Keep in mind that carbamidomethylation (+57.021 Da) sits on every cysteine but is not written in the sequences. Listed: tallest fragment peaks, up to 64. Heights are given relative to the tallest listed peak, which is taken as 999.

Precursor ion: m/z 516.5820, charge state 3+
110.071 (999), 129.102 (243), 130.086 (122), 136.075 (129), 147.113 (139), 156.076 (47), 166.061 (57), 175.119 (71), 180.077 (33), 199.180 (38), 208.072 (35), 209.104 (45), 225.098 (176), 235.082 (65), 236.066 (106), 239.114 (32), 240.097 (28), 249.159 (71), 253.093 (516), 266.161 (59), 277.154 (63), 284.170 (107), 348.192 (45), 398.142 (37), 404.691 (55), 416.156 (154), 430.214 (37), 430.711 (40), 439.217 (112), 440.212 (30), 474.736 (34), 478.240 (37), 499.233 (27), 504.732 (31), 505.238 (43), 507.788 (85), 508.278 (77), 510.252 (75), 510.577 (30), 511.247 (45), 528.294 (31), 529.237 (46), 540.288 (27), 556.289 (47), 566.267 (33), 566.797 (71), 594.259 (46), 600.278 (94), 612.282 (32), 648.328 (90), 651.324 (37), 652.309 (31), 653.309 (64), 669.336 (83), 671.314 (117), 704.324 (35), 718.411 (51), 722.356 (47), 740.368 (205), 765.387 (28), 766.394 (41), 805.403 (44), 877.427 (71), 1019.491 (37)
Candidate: DHYLAAHAEQQHK
Estimated probability: 0.99
Other candidates: none
Calculated monoisotopic mass: 1546.7277 Da
Mass error: -2.3 ppm
Species: Mus musculus
Observed mass: 1546.724 Da
Residues the ladder does not order: none
Fragment ions: 147.113 (y1), 284.170 (y2), 540.288 (y4), 669.336 (y5), 740.368 (y6), 877.427 (y7), 439.217 (y7++), 474.736 (y8++), 510.252 (y9++), 566.797 (y10++), 648.328 (y11++), 478.240 (y12+++), 253.093 (b2), 416.156 (b3), 529.237 (b4), 600.278 (b5), 671.314 (b6), 404.691 (b7++), 440.212 (b8++), 504.732 (b9++), 129.102 (y1-H2O), 130.086 (y1-NH3), 266.161 (y2-H2O), 651.324 (y5-H2O), 652.309 (y5-NH3), 722.356 (y6-H2O), 430.214 (y7-H2O++), 235.082 (b2-H2O), 398.142 (b3-H2O), 653.309 (b6-H2O), 225.098 (a2), 510.577 (parent-H2O+++), 209.104 (int AH), 249.159 (int YL-CO), 277.154 (int YL), 348.192 (int YLA), 110.071 (imm H), 136.075 (imm Y)

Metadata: In terms of species, the sample is from Mus musculus. The proteins were cleaved with trypsin. Instrument: Orbitrap Exploris 480, HCD.